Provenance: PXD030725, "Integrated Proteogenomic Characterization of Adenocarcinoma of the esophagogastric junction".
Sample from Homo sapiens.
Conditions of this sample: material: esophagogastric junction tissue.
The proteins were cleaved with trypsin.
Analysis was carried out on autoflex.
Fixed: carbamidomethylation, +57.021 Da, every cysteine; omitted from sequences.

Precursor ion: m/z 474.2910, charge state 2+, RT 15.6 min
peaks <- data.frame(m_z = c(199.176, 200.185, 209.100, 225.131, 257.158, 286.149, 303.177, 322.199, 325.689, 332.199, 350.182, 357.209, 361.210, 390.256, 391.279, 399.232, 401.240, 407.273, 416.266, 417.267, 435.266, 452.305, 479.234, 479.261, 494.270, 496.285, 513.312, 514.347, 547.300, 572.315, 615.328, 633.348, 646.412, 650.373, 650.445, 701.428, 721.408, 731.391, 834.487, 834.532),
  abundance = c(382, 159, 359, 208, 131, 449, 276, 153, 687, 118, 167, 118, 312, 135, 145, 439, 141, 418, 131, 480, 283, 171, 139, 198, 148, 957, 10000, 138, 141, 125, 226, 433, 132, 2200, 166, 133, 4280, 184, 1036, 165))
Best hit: LLAHPLQR - 0.99
Mods: none
Intensity explained: 84%
Bonds covered: 6 of 7
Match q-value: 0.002
Taxon: Homo sapiens
Peak annotations: {"y4++": 257.158, "y2-NH3": 286.149, "y2": 303.177, "y5++": 325.689, "y6++": 361.210, "y3-NH3": 399.232, "a4": 407.273, "y3": 416.266, "b4-H2O": 417.267, "b4": 435.266, "y4-NH3": 496.285, "y4": 513.312, "y5-NH3": 633.348, "y5": 650.373, "y6": 721.408, "y7": 834.487}